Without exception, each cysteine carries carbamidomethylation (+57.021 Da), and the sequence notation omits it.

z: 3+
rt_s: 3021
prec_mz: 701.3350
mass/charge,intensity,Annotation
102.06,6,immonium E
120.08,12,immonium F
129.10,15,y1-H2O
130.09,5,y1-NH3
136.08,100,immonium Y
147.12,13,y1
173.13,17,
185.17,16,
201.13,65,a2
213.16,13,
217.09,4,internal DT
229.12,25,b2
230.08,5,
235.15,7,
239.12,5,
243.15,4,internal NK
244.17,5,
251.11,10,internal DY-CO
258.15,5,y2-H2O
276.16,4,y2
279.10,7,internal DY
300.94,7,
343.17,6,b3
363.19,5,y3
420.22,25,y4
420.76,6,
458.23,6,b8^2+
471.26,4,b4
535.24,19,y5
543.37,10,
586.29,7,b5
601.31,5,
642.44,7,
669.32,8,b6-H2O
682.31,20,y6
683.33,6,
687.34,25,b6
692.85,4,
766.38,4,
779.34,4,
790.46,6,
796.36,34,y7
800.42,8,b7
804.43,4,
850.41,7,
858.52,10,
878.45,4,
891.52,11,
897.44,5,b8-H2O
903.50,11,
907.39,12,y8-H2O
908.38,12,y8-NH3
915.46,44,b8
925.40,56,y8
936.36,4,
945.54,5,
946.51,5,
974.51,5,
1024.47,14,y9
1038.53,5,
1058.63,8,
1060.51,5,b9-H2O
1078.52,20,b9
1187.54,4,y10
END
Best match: DINKDTIDYVENFDGSEK (99%)
Modified residues: none | Formula: C90H136N22O36 | Calculated mass: 2100.9488 Da | Explained intensity: 75% | From protein: DNA gyrase subunit A (gyrA, A0A2X0Q2P5) | Position in protein: 138-155 | Species: Brochothrix thermosphacta | Precursor neutral mass: 2100.983 Da

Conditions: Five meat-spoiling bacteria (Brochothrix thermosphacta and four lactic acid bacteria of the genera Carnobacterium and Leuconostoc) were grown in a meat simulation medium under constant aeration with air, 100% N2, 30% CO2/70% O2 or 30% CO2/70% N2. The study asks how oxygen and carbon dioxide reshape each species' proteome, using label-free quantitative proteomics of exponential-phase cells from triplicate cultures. Sample conditions: material: bacterial cells; medium: meat simulation medium; time: exponential growth phase. Proteins were digested with trypsin. These are HCD spectra acquired on Q Exactive HF-X.